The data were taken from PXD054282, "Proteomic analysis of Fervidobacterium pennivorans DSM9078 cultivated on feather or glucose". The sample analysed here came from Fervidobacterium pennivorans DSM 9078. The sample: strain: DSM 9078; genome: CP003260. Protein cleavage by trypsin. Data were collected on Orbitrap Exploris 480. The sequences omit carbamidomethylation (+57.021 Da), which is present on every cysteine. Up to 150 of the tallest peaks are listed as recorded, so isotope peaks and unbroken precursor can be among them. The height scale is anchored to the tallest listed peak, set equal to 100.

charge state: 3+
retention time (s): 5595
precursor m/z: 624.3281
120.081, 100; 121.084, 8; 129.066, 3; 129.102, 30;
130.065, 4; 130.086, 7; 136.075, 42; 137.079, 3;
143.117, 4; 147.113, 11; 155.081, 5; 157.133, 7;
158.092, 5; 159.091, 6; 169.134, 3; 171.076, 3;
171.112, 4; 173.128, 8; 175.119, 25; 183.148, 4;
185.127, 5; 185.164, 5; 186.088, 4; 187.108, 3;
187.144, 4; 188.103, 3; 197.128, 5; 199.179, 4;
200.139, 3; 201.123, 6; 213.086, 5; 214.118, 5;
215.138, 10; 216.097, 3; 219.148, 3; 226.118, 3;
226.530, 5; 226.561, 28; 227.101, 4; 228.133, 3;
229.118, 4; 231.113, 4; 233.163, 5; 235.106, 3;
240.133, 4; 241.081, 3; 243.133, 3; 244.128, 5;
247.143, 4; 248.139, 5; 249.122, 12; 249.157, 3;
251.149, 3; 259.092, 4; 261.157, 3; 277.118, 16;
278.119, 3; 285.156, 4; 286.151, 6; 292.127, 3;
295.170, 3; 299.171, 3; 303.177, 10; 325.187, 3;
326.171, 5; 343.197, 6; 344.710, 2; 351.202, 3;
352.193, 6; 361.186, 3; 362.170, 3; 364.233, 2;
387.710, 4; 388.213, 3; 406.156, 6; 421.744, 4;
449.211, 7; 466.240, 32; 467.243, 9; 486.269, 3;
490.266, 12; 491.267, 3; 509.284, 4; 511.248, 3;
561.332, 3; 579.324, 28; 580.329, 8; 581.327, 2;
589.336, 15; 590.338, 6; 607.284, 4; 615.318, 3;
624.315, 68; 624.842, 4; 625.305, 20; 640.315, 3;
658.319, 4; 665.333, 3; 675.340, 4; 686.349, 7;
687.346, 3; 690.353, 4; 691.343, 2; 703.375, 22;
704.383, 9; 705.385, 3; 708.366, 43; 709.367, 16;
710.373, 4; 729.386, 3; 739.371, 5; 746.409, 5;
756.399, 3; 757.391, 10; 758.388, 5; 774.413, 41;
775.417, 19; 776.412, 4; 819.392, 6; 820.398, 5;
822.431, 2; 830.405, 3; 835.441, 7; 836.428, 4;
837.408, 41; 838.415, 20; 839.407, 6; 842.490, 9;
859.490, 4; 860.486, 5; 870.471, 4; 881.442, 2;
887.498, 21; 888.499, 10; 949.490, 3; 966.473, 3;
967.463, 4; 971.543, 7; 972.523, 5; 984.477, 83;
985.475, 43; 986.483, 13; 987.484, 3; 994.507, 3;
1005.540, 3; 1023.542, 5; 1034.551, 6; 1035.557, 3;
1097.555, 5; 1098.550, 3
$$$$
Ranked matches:
1) KDVFVNAIFEELYQR (99%)
Molecular formula: C87H131N21O25
Calculated mass: 1869.9625 Da
Intensity explained: 67%
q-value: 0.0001
Organism: Fervidobacterium pennivorans
Neutral mass: 1869.962 Da
Order not fixed by the main ion series: K1-D2
Peak annotations: 120.081 is imm F, 121.084 is imm F 13C, 136.075 is imm Y, 137.079 is imm Y 13C, 157.133 is int AI-28, 158.092 is y1-17, 175.119 is y1, 185.127 is int AI, 186.088 is int NA, 214.118 is int VN, 215.138 is int EL-28, 219.148 is int VF-28, 226.118 is b2-18, 227.101 is b2-17, 241.081 is int EE-18, 243.133 is int EL, 244.128 is b2, 247.143 is int VF, 249.122 is int FE-28, 259.092 is int EE, 277.118 is int FE, 278.119 is int FE 13C, 285.156 is int VNA, 286.151 is y2-17, 292.127 is int YQ, 295.170 is b5^2, 299.171 is int NAI, 303.177 is y2, 325.187 is b3-18, 326.171 is b3-17, 343.197 is b3, 352.193 is b6^2, 361.186 is int FVN, 362.170 is int DVF, 387.710 is b7^2, 388.213 is b7^2 13C, 449.211 is y3-17, 466.240 is y3, 467.243 is y3 13C, 490.266 is b4, 491.267 is b4 13C, 579.324 is y4, 580.329 is y4 13C, 581.327 is y4 13C2, 589.336 is b5, 590.338 is b5 13C, 686.349 is b6-17, 687.346 is b6-17 13C, 690.353 is y5-18, 691.343 is y5-17, 703.375 is b6, 704.383 is b6 13C, 705.385 is b6 13C2, 708.366 is y5, 709.367 is y5 13C, 710.373 is y5 13C2, 756.399 is b7-18, 757.391 is b7-17, 758.388 is b7-17 13C, 774.413 is b7, 775.417 is b7 13C, 819.392 is y6-18, 820.398 is y6-18 13C, 837.408 is y6, 838.415 is y6 13C, 870.471 is b8-17, 887.498 is b8, 888.499 is b8 13C, 966.473 is y7-18, 984.477 is y7, 985.475 is y7 13C, 986.483 is y7 13C2, 987.484 is y7 13C3, 1097.555 is y8, 1098.550 is y8 13C